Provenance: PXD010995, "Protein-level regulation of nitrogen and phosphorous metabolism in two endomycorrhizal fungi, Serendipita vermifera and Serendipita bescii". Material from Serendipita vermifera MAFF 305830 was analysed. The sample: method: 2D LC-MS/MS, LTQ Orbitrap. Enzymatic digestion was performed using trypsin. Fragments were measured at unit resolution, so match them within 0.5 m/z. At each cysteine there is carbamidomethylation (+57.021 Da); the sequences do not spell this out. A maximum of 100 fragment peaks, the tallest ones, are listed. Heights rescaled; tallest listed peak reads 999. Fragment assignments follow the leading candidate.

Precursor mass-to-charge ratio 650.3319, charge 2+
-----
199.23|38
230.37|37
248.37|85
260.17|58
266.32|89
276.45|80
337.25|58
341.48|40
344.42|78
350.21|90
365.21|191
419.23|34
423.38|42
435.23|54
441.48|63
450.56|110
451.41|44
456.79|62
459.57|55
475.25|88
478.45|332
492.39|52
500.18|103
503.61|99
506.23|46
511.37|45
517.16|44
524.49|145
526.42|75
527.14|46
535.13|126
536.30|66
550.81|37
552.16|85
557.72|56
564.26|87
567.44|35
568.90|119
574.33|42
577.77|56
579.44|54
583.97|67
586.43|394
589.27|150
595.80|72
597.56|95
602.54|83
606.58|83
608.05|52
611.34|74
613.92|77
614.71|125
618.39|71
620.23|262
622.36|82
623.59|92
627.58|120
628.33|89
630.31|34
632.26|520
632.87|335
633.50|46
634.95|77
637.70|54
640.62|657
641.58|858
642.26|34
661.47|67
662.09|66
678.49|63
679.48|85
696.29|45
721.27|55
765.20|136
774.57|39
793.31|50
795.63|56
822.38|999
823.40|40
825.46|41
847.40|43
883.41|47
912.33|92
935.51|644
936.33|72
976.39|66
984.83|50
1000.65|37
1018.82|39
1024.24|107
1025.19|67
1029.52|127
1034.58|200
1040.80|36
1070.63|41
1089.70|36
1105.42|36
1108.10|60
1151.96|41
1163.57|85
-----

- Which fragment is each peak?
  266.32	b3
337.25	a4
365.21	b4
475.25	y4-NH3
478.45	b5
492.39	y4
535.13	b6
579.44	y5
586.43	y11²⁺
622.36	b7
641.58	p-H2O²⁺
678.49	y6
721.27	b8
765.20	y7
822.38	y8
823.40	y8 isotope
935.51	y9
936.33	y9 isotope
1034.58	y10

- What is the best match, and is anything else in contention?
  GAHVIGSVSTDEK
Probability: 0.99

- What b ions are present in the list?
  b3, b4, b5, b6, b7 and b8.

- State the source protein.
  Probable quinone oxidoreductase (M408DRAFT_63487, A0A0C3B6D6), residues 183 to 195.

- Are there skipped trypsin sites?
  Zero.